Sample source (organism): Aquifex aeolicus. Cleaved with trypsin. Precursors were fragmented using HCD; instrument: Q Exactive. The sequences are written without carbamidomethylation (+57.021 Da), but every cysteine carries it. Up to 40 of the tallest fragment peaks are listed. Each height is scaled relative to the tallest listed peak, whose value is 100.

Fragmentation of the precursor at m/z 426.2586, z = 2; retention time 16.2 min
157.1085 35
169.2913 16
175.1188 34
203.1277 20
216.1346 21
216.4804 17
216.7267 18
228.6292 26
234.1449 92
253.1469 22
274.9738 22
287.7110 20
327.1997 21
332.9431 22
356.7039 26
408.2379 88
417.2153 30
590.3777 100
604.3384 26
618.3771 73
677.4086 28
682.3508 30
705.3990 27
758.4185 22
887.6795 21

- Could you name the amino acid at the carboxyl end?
  Lysine (K)

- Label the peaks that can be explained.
  - y2 +SK, 234.1449
- b4, 408.2379
- b5^2 +P, 253.1469
- b6 +I, 618.3771
- b7 +S, 705.3990
- y2-H2O, 216.1346
- y7-H2O, 677.4086
- a6, 590.3777

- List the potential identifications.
  RPPGPISK
Estimated confidence: 0.95
Competing matches: none close

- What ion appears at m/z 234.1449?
  The ion y2 accounts for m/z 234.1449: the last 2 residues (SK), charge 1+.